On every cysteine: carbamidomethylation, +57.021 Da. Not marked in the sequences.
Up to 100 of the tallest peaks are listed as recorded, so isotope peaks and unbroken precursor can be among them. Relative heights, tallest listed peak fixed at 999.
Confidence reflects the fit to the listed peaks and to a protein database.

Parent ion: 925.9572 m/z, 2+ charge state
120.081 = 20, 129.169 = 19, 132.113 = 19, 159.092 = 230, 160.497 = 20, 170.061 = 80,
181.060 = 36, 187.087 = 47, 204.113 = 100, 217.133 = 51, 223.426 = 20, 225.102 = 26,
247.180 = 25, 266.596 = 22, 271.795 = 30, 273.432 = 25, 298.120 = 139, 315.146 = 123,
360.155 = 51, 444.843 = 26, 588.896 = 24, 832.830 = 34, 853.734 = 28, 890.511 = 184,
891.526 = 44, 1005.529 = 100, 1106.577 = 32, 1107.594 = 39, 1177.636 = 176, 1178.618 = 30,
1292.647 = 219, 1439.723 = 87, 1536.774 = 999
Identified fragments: 890.51 (y7) | 1005.53 (y8) | 1106.58 (y9) | 1177.64 (y10) | 1292.65 (y11) | 1439.72 (y12) | 1536.77 (y13) | 315.15 (b2) | 298.12 (b2-NH3) | 360.16 (int(PFD)) | 120.08 (Imm-F) | 159.09 (Imm-W)
Best hit: WQPFDATDVQLEFVR
Confidence: 0.99
Mods: none
Formula: C86H123N21O25
Calculated monoisotopic mass: 1849.8999 Da
Precursor error: -0.0 ppm
Share of listed intensity explained: 76%
Backbone bonds with an ion: 7 of 14
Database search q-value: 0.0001
From protein: Dolichyl-diphosphooligosaccharide--protein glycosyltransferase 48 kDa subunit (LOC113504454, A0A7E5WQV8)
Order not shown by the fragments: W1-Q2, V9-R15

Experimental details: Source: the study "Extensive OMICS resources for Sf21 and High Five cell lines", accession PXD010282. The study covers Spodoptera frugiperda and Trichoplusia ni. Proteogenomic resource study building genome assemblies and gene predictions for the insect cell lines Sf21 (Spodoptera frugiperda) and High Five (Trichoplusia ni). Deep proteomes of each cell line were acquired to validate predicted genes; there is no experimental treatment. The digestion used trypsin. Charge deconvolution was applied to those fragments whose charge was readable.